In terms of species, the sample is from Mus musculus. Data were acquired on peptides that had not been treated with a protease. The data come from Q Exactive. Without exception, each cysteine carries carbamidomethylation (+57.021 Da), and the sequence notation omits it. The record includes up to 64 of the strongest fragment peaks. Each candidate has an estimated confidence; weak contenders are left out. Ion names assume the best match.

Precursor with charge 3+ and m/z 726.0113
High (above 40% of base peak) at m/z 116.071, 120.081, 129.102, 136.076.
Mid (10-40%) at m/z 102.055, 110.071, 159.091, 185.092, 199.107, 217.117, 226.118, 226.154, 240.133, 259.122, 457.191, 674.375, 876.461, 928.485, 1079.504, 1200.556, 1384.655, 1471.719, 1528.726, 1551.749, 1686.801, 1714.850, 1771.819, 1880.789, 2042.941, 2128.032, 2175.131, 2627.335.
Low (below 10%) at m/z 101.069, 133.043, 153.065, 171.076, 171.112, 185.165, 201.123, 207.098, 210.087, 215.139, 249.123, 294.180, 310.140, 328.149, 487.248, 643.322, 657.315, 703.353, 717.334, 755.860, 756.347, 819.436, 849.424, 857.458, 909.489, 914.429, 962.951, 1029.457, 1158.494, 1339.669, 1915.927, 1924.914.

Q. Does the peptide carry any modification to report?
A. No, none to report.

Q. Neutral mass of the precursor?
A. In daltons, 2175.012, from (m/z − 1.00728) × 3.

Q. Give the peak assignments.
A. imm. E at 102.055 | y1 at 116.071 | imm. C(cam) at 133.043 | imm. W at 159.091 | a2 at 171.112 | b2 at 199.107 | y2 at 217.117 | b3-H2O at 310.140 | b3 at 328.149 | b4 at 457.191 | b12++ at 657.315 | b15-H2O++ at 755.860 | b15-NH3++ at 756.347 | b11 at 1200.556 | b13 at 1384.655 | b14 at 1471.719 | b15 at 1528.726 | b17 at 1771.819 | b20-H2O at 2042.941

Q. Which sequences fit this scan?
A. PTEEPKLGSTCLASGWGSTTP
Match confidence: 0.99

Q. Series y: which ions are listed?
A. y1 and y2.